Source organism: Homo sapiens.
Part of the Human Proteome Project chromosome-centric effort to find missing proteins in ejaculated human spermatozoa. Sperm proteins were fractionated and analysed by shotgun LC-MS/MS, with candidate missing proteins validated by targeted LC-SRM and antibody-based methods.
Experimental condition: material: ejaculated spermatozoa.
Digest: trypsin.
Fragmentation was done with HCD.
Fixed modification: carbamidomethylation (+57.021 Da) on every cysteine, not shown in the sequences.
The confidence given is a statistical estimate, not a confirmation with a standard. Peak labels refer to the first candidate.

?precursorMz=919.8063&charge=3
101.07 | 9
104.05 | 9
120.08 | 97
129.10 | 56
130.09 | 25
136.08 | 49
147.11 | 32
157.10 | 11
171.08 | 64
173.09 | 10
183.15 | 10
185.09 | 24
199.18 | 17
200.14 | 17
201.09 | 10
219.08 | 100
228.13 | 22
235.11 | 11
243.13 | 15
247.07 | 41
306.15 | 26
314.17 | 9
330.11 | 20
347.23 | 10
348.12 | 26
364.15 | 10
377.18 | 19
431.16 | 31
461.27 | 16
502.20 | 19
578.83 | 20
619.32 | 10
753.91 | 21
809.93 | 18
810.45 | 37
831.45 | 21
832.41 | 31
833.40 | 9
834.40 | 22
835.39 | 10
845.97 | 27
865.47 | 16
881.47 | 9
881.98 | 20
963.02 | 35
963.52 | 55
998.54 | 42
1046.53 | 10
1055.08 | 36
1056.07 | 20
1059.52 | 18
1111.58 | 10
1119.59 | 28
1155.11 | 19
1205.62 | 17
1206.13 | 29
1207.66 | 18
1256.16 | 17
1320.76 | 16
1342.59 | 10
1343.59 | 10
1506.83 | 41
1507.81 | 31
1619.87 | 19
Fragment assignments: 147.11 y1 +K | 347.23 y3 +SI | 461.27 y4 +N | 865.47 y7 +QYI | 1207.66 y10 +DKV | 1320.76 y11 +I | 1506.83 y13 +GE | 753.91 y13²⁺ | 1619.87 y14 +I | 810.45 y14²⁺ | 845.97 y15²⁺ +A | 881.47 y16²⁺ +A | 963.02 y17²⁺ +Y | 998.54 y18²⁺ +A | 1055.08 y19²⁺ +I | 1119.59 y20²⁺ +E | 1155.11 y21²⁺ +A | 1256.16 y23²⁺ +TT | 247.07 b2 +DM | 348.12 b3 +T | 129.10 y1-H2O | 130.09 y1-NH3 | 330.11 b3-H2O | 431.16 b4-H2O | 502.20 b5-H2O | 219.08 a2 | 173.09 int. TA | 200.14 int. VQ-CO | 201.09 int. AE | 228.13 int. VQ | 235.11 int. AY | 243.13 int. EI | 306.15 int. AYA | 314.17 int. AEI | 377.18 int. AYAA | 101.07 immonium Q | 104.05 immonium M | 136.08 immonium Y | 963.52 y17²⁺ iso1
Assignment: DMTTAEIAYAAIGEIDKVQYINSIK
Assignment confidence: 0.99
Competing matches: nothing close
Modifications: none; Chemical formula: C122H197N29O41S; Calculated monoisotopic mass: 2756.3942 Da; Precursor error: +1.0 ppm; Bond coverage: 17 of 24; From protein: Intraflagellar transport protein 80 homolog (IFT80, Q9P2H3); Position in protein: 629-653; Organism: Homo sapiens; Observed mass: 2756.397 Da; Order not fixed by the main ion series: D1-M2, G13-E14, D16-V18, Q19-I21, S23-I24